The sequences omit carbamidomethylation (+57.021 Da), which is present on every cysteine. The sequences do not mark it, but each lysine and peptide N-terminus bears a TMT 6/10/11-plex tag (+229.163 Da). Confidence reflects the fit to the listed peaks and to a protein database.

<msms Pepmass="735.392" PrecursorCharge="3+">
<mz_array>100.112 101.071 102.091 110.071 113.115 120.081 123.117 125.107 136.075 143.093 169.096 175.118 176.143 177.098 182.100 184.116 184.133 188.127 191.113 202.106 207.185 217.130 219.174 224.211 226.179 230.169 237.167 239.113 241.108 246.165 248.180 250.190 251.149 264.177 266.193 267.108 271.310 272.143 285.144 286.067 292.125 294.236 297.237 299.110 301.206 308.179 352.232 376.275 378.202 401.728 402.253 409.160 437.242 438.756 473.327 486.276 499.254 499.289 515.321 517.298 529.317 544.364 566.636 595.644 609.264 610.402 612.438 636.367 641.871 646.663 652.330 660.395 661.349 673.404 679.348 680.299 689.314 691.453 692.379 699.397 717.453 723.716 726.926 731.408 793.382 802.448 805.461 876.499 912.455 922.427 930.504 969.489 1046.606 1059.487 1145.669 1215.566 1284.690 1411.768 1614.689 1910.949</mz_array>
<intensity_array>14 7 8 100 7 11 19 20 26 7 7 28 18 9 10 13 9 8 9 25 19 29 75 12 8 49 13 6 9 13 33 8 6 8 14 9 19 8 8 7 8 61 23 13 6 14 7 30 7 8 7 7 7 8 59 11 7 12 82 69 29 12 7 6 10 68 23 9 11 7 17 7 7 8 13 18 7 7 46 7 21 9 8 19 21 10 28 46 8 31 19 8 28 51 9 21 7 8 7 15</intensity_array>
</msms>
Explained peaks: 175.118 = y1 +R | 609.264 = y5 | 680.299 = y6 +A | 793.382 = y7 +L | 922.427 = y8 +E | 1059.487 = y9 +H | 1215.566 = y11 +GV | 301.206 = b1 +A | 529.317 = b3 +LD | 692.379 = b4 +Y | 805.461 = b5 +L | 876.499 = b6 +A | 1046.606 = b8 +IG | 1145.669 = b9 +V | 641.871 = b10++ +H | 1411.768 = b11 +E | 110.071 = immonium H | 136.075 = immonium Y | 230.169 = intact tag
Plausible peptides:
1. ALDYLAIGVHELASMSER: 0.99
PTMs: only the fixed ones; Monoisotopic mass: 2203.1510 Da; Share of listed intensity explained: 31%; Bond coverage: 13 of 17; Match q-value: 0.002; Organism: Nematostella vectensis; Neutral mass: 2203.154 Da; Residues the ladder does not order: L2-D3, S14-E17

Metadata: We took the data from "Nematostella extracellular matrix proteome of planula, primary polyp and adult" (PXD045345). Sample species: Nematostella vectensis. Conditions of this sample: material: decellularized mesoglea (extracellular matrix). Proteolytic enzyme: trypsin. Measurements were performed with Q Exactive as the instrument.